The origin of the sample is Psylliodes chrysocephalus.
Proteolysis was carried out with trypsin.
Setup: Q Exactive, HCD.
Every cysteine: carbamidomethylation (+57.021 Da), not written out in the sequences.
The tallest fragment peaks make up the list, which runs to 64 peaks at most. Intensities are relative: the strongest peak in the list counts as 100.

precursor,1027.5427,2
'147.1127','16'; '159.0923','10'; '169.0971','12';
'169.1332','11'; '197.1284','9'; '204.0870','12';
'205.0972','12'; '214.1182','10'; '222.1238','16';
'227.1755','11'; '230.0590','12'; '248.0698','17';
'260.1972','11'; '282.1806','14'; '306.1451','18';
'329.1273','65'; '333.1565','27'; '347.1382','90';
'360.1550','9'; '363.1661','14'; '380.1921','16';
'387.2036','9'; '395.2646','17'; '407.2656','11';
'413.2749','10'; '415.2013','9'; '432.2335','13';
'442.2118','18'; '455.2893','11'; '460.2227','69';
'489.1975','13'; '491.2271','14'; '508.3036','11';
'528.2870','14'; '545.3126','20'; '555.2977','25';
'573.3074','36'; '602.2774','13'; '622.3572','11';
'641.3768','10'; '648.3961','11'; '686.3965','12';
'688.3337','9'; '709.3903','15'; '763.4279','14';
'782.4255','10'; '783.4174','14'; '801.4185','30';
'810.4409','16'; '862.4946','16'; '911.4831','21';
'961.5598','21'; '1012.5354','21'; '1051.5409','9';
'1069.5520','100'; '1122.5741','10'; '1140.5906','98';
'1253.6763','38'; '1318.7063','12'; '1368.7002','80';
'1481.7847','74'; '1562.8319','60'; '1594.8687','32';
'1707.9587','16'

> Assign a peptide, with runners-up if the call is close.
CSVLLLDIAGTTTSNTFLK
Chance of being right: 99%
Next best: none in contention

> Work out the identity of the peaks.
{"147.1127": "y1", "260.1972": "y2", "407.2656": "y3", "622.3572": "y5", "709.3903": "y6", "810.4409": "y7", "911.4831": "y8", "1012.5354": "y9", "1069.5520": "y10", "1140.5906": "y11", "1253.6763": "y12", "1368.7002": "y13", "1481.7847": "y14", "1594.8687": "y15", "1707.9587": "y16", "248.0698": "b2", "347.1382": "b3", "460.2227": "b4", "573.3074": "b5", "686.3965": "b6", "801.4185": "b7", "1051.5409": "y10-H2O", "1122.5741": "y11-H2O", "230.0590": "b2-H2O", "329.1273": "b3-H2O", "442.2118": "b4-H2O", "555.2977": "b5-H2O", "545.3126": "a5", "227.1755": "internal-LL", "363.1661": "internal-NTF", "413.2749": "internal-SVLL", "455.2893": "internal-LLLD"}